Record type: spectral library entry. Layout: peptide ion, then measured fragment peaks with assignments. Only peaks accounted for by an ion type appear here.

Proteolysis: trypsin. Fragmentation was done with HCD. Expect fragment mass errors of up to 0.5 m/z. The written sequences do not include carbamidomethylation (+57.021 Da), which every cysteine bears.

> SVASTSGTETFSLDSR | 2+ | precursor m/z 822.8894
159.16	96	a2
169.27	17	b2-H2O
187.15	99	b2
230.19	13	a3
258.20	67	b3
262.29	63	y2
377.28	27	y3
428.35	15	b5-H2O
577.36	37	y5
724.57	18	y6
814.14	31	precursor-H2O 2+
825.40	33	y7
826.53	15	y7 M+1
954.71	53	y8
955.67	29	y8 M+1
1055.71	23	y9
1094.66	18	y10-H2O
1112.64	71	y10
1113.65	25	y10 M+1
1199.72	100	y11
1200.76	37	y11 M+1
1300.79	60	y12
1387.86	33	y13
1388.96	23	y13 M+1
1458.90	39	y14
P(correct): 0.99

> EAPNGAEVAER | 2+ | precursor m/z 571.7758
173.25	36	a2
175.18	29	y1
183.06	10	b2-H2O
375.29	25	y3
471.82	100	y9 2+
474.33	18	y4
603.53	24	y5
731.55	60	y7
845.53	46	y8
942.74	37	y9
P(correct): 0.99